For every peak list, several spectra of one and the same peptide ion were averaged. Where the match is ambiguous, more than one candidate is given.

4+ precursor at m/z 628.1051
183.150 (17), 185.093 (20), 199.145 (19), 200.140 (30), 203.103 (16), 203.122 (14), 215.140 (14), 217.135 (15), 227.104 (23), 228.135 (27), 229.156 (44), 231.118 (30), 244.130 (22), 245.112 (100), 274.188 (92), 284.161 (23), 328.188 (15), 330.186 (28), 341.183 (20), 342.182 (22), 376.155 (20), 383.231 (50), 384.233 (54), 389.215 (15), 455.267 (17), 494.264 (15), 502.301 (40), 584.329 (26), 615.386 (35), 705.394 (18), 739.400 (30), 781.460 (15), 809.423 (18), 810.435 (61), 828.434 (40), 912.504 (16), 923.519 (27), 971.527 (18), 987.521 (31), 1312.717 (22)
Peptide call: TTVIALREIEEGLINNQILDVR, 0.90
Mods: none
Formula: C109H189N31O36
Bond coverage: 7 of 21
Residues the ladder does not order: V3-G12, N15-Q17, V21-R22
Peak identities:
b(2)-H2O: 185.09
b(2): 203.10
y(2): 274.19
b(3)-H2O: 284.16
internal-LDV: 328.19
internal-INN: 342.18
y(3): 389.22
internal-LINN: 455.27
y(4): 502.30
y(5): 615.39
y(8): 971.53
b(12): 1312.72

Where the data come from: Sampled organism(s): Escherichia coli. The fragments were produced by HCD.